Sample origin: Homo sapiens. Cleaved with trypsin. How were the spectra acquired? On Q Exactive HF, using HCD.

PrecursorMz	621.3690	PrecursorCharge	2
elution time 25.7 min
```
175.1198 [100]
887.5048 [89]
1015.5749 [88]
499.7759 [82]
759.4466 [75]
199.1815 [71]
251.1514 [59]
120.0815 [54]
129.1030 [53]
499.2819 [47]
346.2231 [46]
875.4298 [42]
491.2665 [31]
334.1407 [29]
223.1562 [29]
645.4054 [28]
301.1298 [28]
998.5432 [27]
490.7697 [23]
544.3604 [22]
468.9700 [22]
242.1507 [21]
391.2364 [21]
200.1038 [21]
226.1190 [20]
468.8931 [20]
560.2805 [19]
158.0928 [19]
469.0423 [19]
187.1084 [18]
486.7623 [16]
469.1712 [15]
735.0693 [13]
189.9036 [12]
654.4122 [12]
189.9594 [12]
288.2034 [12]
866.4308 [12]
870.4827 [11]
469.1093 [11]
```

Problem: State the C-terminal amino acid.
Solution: Arginine, written R.

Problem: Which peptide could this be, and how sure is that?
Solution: LLQQNTQLKR
Confidence: 0.99
Lower-ranked matches: none

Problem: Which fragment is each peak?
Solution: 175.1198 is y1; 887.5048 is y7; 1015.5749 is y8; 499.7759 is y8-NH3^2; 759.4466 is y6; 199.1815 is a2; 499.2819 is y8-H2O^2; 645.4054 is y5; 998.5432 is y8-NH3; 544.3604 is y4; 242.1507 is internal-LQ; 158.0928 is y1-NH3; 870.4827 is y7-NH3

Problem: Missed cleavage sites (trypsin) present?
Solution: The missed-cleavage count is 1, with no cut after K9.

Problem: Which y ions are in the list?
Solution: y1, y4, y5, y6, y7 and y8.

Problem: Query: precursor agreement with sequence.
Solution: The calculated m/z is 621.3699, so the error is -1.4 ppm.